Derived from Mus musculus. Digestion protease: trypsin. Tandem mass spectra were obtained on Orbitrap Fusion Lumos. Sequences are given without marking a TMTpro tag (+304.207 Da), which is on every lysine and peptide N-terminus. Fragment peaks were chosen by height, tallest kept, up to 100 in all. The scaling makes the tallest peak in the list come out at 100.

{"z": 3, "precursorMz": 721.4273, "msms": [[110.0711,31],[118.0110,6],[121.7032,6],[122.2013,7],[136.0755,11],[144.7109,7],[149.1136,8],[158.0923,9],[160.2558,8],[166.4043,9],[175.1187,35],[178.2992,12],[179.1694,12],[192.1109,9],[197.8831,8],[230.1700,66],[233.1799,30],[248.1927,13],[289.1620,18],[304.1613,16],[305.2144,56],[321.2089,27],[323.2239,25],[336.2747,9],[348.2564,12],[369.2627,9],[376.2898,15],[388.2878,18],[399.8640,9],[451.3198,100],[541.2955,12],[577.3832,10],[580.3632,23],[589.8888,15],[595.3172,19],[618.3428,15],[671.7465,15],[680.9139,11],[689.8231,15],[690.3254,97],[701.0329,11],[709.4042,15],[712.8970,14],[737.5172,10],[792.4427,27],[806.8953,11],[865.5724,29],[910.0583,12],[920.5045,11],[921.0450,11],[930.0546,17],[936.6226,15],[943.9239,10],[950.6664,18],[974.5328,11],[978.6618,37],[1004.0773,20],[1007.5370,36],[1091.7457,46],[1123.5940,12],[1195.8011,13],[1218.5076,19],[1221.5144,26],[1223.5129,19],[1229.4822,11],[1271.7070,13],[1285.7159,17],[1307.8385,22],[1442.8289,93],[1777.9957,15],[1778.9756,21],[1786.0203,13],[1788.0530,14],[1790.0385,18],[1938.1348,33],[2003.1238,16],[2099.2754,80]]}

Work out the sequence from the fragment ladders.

The precursor ion (m/z 721.4273, charge 3+) has a neutral mass of 2161.260 Da.

y ions, from the C-terminus, starting at water plus a proton (19.018):
y1 451.3198: +432.3020 = K(+304.21)
y2 580.3632: +129.0434 = E
y3 709.4042: +129.0410 = E
Gap between the last y ion and the whole peptide (MH+): 1452.86 = a gap (residues unknown)

Starting from a proton (1.007), the b series reads from the N-terminus:
b1 737.5172: +736.5099 = K(+304.21) with the terminal +304.21
b2 865.5724: +128.0552 = Q
b3 978.6618: +113.0894 = L/I
b4 1091.7457: +113.0839 = L/I

Across the two ladders, b 1091.7457 to the complement of y 709.4042: 362.12 = a gap (residues unknown)

That gives KQLL<gap 362.12>EEK; these steps do not settle the rest. Any L could be I.

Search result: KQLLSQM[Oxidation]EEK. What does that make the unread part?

- SQM[Oxidation]: calculated 362.126, observed 362.12
The peptide's calculated mass is 2161.260 Da.

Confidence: 99%
Explained peaks: 305.2144: whole tag, 369.2627: b1 2+, 451.3198: y1, 580.3632: y2, 589.8888: b5 2+, 709.4042: y3, 737.5172: b1, 792.4427: y4-CH4SO, 865.5724: b2, 920.5045: y5-CH4SO, 950.6664: a3, 978.6618: b3, 1007.5370: y6-CH4SO, 1091.7457: b4